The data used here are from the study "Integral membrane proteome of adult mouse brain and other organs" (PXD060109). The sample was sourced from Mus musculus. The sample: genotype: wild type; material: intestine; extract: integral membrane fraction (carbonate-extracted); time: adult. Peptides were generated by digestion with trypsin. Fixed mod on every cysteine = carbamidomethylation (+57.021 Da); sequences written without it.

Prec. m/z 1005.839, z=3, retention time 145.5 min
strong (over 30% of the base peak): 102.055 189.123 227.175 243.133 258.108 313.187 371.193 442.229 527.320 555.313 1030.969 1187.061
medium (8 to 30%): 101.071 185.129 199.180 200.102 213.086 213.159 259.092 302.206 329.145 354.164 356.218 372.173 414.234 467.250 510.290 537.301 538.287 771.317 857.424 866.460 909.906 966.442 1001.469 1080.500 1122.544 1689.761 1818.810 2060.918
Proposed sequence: LAQELPDVTNEDSAFQKDLEELEVILG [0.90]
Intensity explained: 60% | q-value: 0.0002 | Source protein: Regulator of microtubule dynamics protein 3 (Rmdn3, Q3UJU9) | Protein's organism: Mus musculus | Stretches of unproven order: L1-A2, P6-V8, T9-D18, L19-E20, L22-V24, L26-G27
Ions assigned:
mz,ion
101.071,imm. Q
102.055,imm. E
185.129,b(2)
189.123,y(2)
302.206,y(3)
313.187,b(3)
329.145,int AQE
354.164,int LEE-H2O
371.193,int QEL
372.173,int LEE
414.234,a(4)
442.229,b(4)
527.320,a(5)
537.301,b(5)-H2O
538.287,b(5)-NH3
555.313,b(5)
866.460,b(8)
1001.469,b(18)^2
1122.544,b(20)^2
1187.061,b(21)^2